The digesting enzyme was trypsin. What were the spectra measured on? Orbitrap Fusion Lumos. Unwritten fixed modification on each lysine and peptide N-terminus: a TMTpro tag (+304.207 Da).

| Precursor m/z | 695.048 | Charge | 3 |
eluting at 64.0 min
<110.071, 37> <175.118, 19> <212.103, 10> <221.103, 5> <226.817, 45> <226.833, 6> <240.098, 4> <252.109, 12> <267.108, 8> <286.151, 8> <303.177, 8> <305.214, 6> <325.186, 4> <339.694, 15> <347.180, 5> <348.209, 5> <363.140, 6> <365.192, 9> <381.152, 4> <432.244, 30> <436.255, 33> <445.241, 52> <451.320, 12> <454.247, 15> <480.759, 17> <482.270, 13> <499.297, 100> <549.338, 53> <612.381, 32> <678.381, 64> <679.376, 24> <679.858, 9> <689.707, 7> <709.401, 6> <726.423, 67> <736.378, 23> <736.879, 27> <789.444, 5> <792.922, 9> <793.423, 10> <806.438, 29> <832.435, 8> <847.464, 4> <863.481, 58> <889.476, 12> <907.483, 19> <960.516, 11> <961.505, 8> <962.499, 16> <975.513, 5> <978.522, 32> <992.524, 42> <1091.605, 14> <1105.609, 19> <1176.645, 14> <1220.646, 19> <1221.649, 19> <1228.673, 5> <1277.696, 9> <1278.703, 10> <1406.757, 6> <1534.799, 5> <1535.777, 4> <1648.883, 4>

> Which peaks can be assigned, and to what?
175.12 (y1), 303.18 (y2), 499.30 (y4), 612.38 (y5), 726.42 (y6), 863.48 (y7), 432.24 (y7 2+), 992.52 (y8), 1105.61 (y9), 1176.65 (y10), 1277.70 (y11), 1534.80 (y13), 436.26 (b1), 549.34 (b2), 678.38 (b3), 806.44 (b4), 907.48 (b5), 978.52 (b6), 1091.61 (b7), 1220.65 (b8), 736.38 (b10 2+), 792.92 (b11 2+), 286.15 (y2-NH3), 482.27 (y4-NH3), 709.40 (y6-NH3), 889.48 (b5-H2O), 960.52 (b6-H2O), 832.44 (b12-H2O 2+), 252.11 (internal HN), 267.11 (internal EH), 325.19 (internal NIP), 363.14 (internal EHN-H2O), 365.19 (internal HNI), 381.15 (internal EHN), 110.07 (imm H), 305.21 (cleaved tag), 736.88 (b10 2+ iso1), 793.42 (b11 2+ iso1), 1221.65 (b8 iso1), 1278.70 (y11 iso1)

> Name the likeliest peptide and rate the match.
MLEQTALEHNIPVQR
Confidence: 99%

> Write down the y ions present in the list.
y1, y2, y4, y5, y6, y7, y8, y9, y10, y11 and y13.

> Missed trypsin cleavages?
None.